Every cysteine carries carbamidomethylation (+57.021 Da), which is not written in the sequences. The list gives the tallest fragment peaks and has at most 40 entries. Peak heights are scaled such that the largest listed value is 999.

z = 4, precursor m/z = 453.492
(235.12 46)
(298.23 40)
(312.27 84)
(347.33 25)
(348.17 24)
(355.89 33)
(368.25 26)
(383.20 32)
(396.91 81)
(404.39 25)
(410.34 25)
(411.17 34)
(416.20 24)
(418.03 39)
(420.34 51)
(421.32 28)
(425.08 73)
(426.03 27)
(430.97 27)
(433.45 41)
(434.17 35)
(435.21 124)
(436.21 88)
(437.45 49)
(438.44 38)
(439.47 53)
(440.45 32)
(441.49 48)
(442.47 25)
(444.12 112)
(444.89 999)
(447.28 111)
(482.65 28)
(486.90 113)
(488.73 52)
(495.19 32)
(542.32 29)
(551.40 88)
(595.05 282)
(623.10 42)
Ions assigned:
* 486.90 = y9^2+
* 551.40 = y10^2+ +E
* 595.05 = y11^2+ +S
* 396.91 = y11^3+
* 235.12 = b2 +PH
* 495.19 = b4 +IF
* 312.27 = b5^2+ +Q
Call: PHIFQSEGKIGNQVEK (high)
Modifications: none
Elemental formula: C80H127N23O25
Calculated monoisotopic mass: 1809.9373 Da
Share of listed intensity explained: 23%
Specificity: one end was not made by the enzyme
Order not fixed by the main ion series: P1-H2, I3-F4, G8-K16

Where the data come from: Experimental condition: run type: standard; material: synthetic tryptic peptide pool. Acquisition details: instrument Orbitrap Fusion ETD, fragmentation CID. Fragment masses are of low resolution, good to about 0.5 m/z. No biological sample was used; the peptides were synthesised.